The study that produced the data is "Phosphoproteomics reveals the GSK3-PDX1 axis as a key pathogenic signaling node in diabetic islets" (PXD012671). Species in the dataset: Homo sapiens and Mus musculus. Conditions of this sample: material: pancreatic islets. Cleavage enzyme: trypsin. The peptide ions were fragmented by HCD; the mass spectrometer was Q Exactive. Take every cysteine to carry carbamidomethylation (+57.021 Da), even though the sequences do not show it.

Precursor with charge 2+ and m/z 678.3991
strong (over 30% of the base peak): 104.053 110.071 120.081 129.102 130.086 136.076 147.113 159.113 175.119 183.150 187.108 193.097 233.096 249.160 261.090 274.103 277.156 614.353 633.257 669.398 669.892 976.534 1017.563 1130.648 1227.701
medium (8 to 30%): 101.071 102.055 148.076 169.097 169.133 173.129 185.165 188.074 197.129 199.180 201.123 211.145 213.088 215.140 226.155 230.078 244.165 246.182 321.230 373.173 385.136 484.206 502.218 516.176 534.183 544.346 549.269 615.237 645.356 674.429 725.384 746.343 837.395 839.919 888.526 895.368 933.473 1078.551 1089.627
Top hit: KPIEDVLLSSVR [very high, 99%]
Molecular formula: C60H106N16O19
Calculated monoisotopic mass: 1354.7820 Da
Share of listed intensity explained: 20%
Bond coverage: 6 of 11
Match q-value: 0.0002
From protein: Phosducin-like protein 3 (PDCL3, Q9H2J4)
Species: Homo sapiens
Observed mass: 1354.784 Da
Order not shown by the fragments: D5-V6, L7-V11
Fragment assignments: y11 1227.701 | y9 1017.563 | parent-NH3 2+ 669.892 | y1 175.119 | y11 2+ 614.353 | y10 1130.648 | parent-H2O 2+ 669.398 | b2 226.155 | y8 888.526 | y6 674.429 | b3-H2O 321.230 | immonium E 102.055
Apparently also in the isolation window: METGDVIVSVNDTCVLGHTHAQVVK (4+, m/z 678.09): y1 147.113 | y2 246.182 | b2 261.090 | y5 544.346 | b6 633.257 | b7 746.343 | y9 976.534 | y10 1089.627